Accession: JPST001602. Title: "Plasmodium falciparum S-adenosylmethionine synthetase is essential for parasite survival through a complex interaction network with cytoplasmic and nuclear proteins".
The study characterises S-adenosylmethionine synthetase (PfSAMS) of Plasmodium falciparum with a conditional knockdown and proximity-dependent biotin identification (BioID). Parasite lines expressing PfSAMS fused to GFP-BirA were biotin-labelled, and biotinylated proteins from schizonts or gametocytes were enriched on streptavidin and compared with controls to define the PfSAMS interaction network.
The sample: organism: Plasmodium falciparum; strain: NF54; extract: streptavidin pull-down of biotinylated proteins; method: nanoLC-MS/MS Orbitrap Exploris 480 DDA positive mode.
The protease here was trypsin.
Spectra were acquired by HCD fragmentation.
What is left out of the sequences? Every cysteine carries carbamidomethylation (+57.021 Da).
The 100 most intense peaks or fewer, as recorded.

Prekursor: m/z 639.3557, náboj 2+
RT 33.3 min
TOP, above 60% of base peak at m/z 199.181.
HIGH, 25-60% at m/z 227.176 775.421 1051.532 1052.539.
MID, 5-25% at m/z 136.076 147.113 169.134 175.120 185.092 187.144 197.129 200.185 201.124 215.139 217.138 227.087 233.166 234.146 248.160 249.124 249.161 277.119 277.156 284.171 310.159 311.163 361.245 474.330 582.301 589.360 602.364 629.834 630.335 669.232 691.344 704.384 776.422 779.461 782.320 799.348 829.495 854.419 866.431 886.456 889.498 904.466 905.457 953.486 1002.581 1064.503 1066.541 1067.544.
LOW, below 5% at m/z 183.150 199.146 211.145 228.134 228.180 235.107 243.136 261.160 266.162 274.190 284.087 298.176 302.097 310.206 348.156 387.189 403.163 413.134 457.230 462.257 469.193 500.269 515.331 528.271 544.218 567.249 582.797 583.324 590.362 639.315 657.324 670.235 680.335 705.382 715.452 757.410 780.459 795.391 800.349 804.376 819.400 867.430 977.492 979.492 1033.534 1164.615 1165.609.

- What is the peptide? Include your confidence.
  1) IIFEAN[+0.9840]DILTK	99%

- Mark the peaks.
  199.181,a2
1051.532,y9
227.176,b2
775.421,y7
1052.539,y9 M+1
776.422,y7 M+1
904.466,y8
277.119,internal-FE
704.384,y6
249.124,internal-FE-CO
147.113,y1
248.160,y2
361.245,y3
215.139,internal-LT
589.360,y5
474.330,y4
197.129,internal-LT-H2O
187.144,internal-LT-CO
200.185,a2 M+1
886.456,y8-H2O
233.166,internal-IF-CO
705.382,y6 M+1
261.160,internal-IF
302.097,internal-AN[+0.9840]D
1164.615,y10
348.156,internal-FEA
457.230,internal-N[+0.9840]DIL
590.362,y5 M+1
228.180,b2 M+1
804.376,b7
1165.609,y10 M+1
757.410,y7-H2O

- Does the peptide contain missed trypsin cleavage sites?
  It has none.

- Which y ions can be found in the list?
  y1, y2, y3, y4, y5, y6, y7, y8, y9 and y10.